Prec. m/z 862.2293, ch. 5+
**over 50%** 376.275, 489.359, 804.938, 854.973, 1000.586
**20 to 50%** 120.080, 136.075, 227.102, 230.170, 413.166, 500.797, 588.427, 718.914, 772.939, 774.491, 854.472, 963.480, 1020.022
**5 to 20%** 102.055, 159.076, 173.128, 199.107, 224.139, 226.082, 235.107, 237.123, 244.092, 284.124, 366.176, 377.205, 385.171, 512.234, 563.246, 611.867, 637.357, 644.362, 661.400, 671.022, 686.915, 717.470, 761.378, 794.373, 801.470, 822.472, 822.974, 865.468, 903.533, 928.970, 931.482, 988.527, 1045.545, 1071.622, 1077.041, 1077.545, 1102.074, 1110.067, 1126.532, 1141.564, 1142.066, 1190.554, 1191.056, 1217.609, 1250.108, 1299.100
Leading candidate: [TMT6plex]-M[Oxidation]FIIDK[TMT6plex]VDGDVC[Methylthio]S[Phospho]LNEFSITGSTYAPEGEVLK[TMT6plex]
Estimated confidence: confident
Next best: n/a
Formula: C179[13C]12H304N38[15N]3O62PS3 | Calculated mass: 4306.1109 Da | Explained intensity: 83% | Bond coverage: 18 of 31 | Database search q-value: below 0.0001 | Protein match: Sarcoplasmic/endoplasmic reticulum calcium ATPase 1 (Atp2a1, Q8R429) | Organism: Mus musculus | Precursor neutral mass: 4306.110 Da | Residues the ladder does not order: F2-I3, I4-D5, G9-D10, S13-E16, F17-Y24
Peak assignments:
| m/z | ion |
|---|---|
| 489.36 | y2 |
| 376.28 | y1 |
| 1000.59 | y7 |
| 804.94 | b10^2 |
| 854.97 | b11^2+i |
| 854.47 | b11^2 |
| 774.49 | y5 |
| 588.43 | y3 |
| 963.48 | b13-H3PO4^2 |
| 500.80 | y7^2 |
| 230.17 | tag ion |
| 136.08 | Y immonium |
| 120.08 | F immonium |
| 227.10 | int PE |
| 718.91 | b8^2 |
| 413.17 | int PEGE |
| 1020.02 | b14-H3PO4^2 |
| 1142.07 | b16-H3PO4^2+i |
| 903.53 | y6 |
| 199.11 | int PE-CO |
| 284.12 | int PEG |
| 661.40 | b7^2 |
| 1077.55 | y18-NH3^2 |
| 611.87 | b6^2 |
| 717.47 | y4 |
| 1071.62 | y8 |
| 1191.06 | b16^2+i |
| 1141.56 | b16-H3PO4^2 |
| 244.09 | int NE |
| 801.47 | b5-CH4SO |
| 512.23 | int PEGEV |
| 865.47 | b5 |
| 928.97 | b12^2 |
| 1299.10 | b18-NH3^2 |
| 637.36 | b3 |
| 1077.04 | b15-H3PO4^2 |
| 226.08 | int NE-H2O |
| 1190.55 | b16^2 |
| 377.21 | b1 |
| 235.11 | int FS |
| 102.06 | E immonium |
| 159.08 | int TG |

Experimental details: In terms of species, the sample is from Mus musculus. Experimental condition: strain: C57BL/6J; material: quadriceps muscle; extract: TiO2 phosphopeptide enrichment (acetyl-lysine flow-through); sex: female; mixed groups: young, aged, aged + Corylin, pooled reference. Protease for the digest: trypsin. MS/MS acquired on Orbitrap Fusion Lumos.